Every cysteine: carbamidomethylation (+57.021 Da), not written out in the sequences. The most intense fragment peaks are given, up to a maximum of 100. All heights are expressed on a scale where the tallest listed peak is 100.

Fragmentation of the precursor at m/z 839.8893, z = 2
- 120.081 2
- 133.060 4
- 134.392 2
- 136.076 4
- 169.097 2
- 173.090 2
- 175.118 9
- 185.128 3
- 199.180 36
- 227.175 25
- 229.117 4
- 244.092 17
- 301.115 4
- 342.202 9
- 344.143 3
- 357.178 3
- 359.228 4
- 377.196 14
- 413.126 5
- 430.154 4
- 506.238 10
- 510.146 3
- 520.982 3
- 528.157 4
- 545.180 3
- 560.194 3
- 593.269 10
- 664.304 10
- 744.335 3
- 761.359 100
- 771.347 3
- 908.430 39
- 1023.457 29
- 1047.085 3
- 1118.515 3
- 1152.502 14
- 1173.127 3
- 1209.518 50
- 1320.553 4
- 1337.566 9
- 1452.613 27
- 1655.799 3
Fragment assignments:
* 120.081 = imm F
* 169.097 = internal PA
* 175.118 = y1
* 199.180 = a2
* 227.175 = b2
* 229.117 = internal LD
* 244.092 = internal DQ
* 301.115 = internal DQG
* 342.202 = b3
* 357.178 = internal LDQ
* 377.196 = y3
* 430.154 = internal DQGE
* 506.238 = y4
* 593.269 = y5
* 664.304 = y6
* 744.335 = y7-NH3
* 761.359 = y7
* 771.347 = b7
* 908.430 = y8
* 1023.457 = y9
* 1152.502 = y10
* 1209.518 = y11
* 1320.553 = y12-NH3
* 1337.566 = y12
* 1452.613 = y13
Match: ILDQGEDFPASEMAR - 99%
Elemental formula: C71H111N19O26S
Matched intensity: 89%
Cleavages seen: 12 of 14
Protein's organism: Mus musculus
Measured neutral mass: 1677.764 Da

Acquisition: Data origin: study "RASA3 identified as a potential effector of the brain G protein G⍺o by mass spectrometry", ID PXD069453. Source species: Mus musculus. Cleaved with trypsin. Recorded with HCD fragmentation (instrument: Q Exactive Plus).